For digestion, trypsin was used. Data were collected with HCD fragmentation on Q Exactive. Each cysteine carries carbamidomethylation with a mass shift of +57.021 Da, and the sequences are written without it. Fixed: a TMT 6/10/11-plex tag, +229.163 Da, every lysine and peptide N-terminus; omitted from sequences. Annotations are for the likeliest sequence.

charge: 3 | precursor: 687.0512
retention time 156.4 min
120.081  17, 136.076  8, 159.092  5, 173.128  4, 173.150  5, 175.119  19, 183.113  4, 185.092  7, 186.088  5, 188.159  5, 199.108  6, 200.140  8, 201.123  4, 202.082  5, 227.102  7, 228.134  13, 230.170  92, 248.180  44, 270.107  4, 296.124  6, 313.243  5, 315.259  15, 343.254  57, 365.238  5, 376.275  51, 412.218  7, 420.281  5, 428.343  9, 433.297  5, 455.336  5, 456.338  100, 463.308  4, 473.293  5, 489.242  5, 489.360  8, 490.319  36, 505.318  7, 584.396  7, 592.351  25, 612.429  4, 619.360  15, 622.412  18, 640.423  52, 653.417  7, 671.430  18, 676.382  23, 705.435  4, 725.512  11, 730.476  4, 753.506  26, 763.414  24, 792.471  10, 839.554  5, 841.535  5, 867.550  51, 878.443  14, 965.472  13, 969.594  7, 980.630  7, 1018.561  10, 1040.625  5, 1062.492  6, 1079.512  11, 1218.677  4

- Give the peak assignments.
  y1+ (376.28), y2+ (490.32), y3+ (619.36), y4+ (676.38), y5+ (763.41), y6+ (878.44), y7+ (965.47), y8+ (1079.51), b1+ (343.25), b2+ (456.34), b4+ (640.42), b5+ (753.51), b6+ (867.55), b7+ (980.63), y2-NH3+ (473.29), y8-NH3+ (1062.49), b4-H2O+ (622.41), a1+ (315.26), a2+ (428.34), a4+ (612.43), a5+ (725.51), a6+ (839.55), internal SI-CO (173.13), internal SI-H2O (183.11), internal PS (185.09), internal IN-CO (200.14), internal SI (201.12), internal NS (202.08), internal IN (228.13), internal PSIN (412.22), whole tag (230.17)

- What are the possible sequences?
  LIPSININSDSGENK (firm, 99%)

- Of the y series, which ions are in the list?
  y1, y2, y3, y4, y5, y6, y7 and y8.

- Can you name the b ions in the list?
  b1, b2, b4, b5, b6 and b7.

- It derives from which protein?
  STE20-like serine/threonine-protein kinase (SLK, Q9H2G2), residues 709 to 723.

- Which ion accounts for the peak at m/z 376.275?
  m/z 376.275, ion y1+, the last residue (K), charge 1+.